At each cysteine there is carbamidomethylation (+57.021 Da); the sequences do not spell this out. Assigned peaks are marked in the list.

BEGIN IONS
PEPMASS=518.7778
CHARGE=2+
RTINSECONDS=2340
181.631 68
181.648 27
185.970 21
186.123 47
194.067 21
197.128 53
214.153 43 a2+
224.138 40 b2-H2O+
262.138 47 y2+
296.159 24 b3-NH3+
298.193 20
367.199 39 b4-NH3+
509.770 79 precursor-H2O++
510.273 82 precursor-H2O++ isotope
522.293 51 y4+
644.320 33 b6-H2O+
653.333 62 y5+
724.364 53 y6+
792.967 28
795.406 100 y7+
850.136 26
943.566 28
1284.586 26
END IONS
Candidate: QLAAMFIDK [99%]
Modified residues: none
Chemical formula: C47H77N11O13S
Calculated mass: 1035.5423 Da
Mass error: -1.2 ppm
Intensity explained: 64%
Bonds covered: 5 of 8
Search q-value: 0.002
Protein: Heat shock protein homolog SSE1 (SSE1, P32589)
Residues: 117-125
Protein's organism: Saccharomyces cerevisiae

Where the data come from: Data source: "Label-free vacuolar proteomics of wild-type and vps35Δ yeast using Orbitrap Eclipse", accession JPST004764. Sample species: Saccharomyces cerevisiae. Digestion of the proteins employed trypsin. Measured on Orbitrap Eclipse (HCD).